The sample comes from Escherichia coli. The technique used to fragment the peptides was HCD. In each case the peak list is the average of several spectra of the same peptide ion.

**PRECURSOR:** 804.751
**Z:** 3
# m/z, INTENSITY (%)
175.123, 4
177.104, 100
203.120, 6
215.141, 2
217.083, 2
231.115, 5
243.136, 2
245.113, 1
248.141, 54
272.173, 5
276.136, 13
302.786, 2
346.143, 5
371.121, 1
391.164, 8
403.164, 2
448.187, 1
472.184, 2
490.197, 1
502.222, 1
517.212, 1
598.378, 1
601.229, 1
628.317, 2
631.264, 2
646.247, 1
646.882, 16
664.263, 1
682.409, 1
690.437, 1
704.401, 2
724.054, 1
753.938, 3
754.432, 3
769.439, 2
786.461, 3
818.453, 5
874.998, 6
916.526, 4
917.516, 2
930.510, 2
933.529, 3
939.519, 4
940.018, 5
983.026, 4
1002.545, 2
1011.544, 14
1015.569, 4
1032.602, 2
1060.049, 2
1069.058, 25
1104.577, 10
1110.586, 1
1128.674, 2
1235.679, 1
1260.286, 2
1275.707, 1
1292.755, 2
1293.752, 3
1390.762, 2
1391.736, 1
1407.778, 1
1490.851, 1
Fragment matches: y1 +R (175.123), y9 (917.516), y19(2+) (983.026), y20(2+) +G (1011.544), y21(2+) +D (1069.058), y22(2+) +A (1104.577), b3 +FGA (276.136), b4 +D (391.164), b5 +G (448.187), y16-18(2+) (818.453), y20-18(2+) (1002.545), y21-18(2+) (1060.049), b23-18(2+) (1110.586), a2 (177.104), a3 (248.141)
Ranking:
1. FGADGIVVSNHGGRQLDGVLSSAR - 90%
Molecular formula: C102H166N34O34 | Species: Escherichia coli | Residues whose order the peaks leave open: F1-G2, I6-Q15, L16-A23